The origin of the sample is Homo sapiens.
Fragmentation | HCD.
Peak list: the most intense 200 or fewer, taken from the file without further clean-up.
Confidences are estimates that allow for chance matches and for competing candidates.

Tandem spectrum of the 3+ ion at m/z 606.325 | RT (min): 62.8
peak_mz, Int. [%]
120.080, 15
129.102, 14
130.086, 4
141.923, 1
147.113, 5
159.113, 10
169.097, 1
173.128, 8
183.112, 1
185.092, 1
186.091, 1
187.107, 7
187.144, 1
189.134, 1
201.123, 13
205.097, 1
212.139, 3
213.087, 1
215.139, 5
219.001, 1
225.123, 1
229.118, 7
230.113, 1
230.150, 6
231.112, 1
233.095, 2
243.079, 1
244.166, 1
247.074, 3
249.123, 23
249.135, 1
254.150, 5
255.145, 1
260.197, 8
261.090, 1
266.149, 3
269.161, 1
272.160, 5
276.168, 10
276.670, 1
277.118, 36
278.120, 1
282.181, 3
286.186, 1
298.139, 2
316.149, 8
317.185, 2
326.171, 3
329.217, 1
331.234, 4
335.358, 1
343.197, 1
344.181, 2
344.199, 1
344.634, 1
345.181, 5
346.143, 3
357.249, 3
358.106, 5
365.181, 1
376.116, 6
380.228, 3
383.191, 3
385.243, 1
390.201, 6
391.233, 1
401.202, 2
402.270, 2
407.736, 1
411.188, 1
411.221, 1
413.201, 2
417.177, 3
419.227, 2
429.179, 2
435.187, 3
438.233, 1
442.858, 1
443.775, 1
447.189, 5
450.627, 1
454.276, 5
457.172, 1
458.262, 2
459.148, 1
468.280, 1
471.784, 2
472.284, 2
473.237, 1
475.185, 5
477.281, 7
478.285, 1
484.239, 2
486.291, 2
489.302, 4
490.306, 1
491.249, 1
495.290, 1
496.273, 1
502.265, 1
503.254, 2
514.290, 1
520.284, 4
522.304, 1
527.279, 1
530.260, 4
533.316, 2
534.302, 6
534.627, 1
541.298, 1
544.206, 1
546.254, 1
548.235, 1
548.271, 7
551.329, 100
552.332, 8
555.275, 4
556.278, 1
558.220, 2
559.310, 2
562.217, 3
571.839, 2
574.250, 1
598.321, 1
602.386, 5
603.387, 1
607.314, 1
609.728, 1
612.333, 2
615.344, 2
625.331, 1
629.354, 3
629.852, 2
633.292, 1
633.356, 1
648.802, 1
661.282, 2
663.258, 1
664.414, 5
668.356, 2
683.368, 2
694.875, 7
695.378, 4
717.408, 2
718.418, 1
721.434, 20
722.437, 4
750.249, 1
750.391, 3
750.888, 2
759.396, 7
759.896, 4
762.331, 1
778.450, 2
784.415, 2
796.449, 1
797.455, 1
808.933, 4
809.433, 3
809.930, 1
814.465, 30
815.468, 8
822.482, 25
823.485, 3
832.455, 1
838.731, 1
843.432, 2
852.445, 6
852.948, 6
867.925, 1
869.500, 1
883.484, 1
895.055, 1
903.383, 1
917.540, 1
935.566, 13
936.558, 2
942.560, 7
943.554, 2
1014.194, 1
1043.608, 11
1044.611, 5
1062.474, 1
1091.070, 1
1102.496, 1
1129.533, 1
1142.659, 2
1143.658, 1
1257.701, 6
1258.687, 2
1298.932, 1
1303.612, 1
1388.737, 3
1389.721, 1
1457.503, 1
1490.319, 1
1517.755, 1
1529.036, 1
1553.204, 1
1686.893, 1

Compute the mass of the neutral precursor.
1815.953 Da, calculated as (m/z − 1.00728) × 3.

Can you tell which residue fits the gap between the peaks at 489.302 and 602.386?
Gap of 113.084 observed, consistent with residue mass 113.084 for leucine or isoleucine (L/I).

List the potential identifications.
1. ISVEMDVTKPDLSAALK [high, 90%]

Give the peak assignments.
129.102 y1-H2O, 130.086 y1-NH3, 147.113 y1, 173.128 a2, 183.112 b2-H2O, 201.123 b2, 230.113 int. SAA, 254.150 int. LSA-H2O, 260.197 y2, 272.160 int. LSA, 282.181 b3-H2O, 298.139 int. SVE-H2O, 316.149 int. SVE, 326.171 int. PDL, 329.217 int. VTK, 331.234 y3, 343.197 int. LSAA, 346.143 int. MDV, 358.106 int. EMD-H2O, 376.116 int. EMD, 385.243 y4-NH3, 402.270 y4, 407.736 y8^2, 411.221 b4-H2O, 413.201 int. PDLS, 447.189 int. SVEM, 471.784 y9^2, 472.284 y9^2+i, 475.185 int. VEMD, 484.239 int. PDLSA, 489.302 y5, 490.306 y5+i, 522.304 y10^2, 555.275 int. PDLSAA, 556.278 int. PDLSAA+i, 571.839 y11^2, 602.386 y6, 603.387 y6+i, 629.354 y12^2, 629.852 y12^2+i, 694.875 y13^2, 695.378 y13^2+i, 717.408 y7, 718.418 y7+i, 750.391 y14-H2O^2, 750.888 y14-H2O^2+i, 759.396 y14^2, 759.896 y14^2+i, 796.449 y8-H2O, 797.455 y8-H2O+i, 808.933 y15^2, 809.433 y15^2+i, 809.930 y15^2+2i, 814.465 y8, 815.468 y8+i, 852.445 y16^2, 852.948 y16^2+i, 942.560 y9, 1043.608 y10, 1044.611 y10+i, 1257.701 y12, 1388.737 y13

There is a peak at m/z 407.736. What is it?
m/z 407.736 = y8^2; the last 8 residues (PDLSAALK), charge 2+.

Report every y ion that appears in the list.
y1, y2, y3, y4, y5, y6, y7, y8, y9, y10, y11, y12, y13, y14, y15 and y16.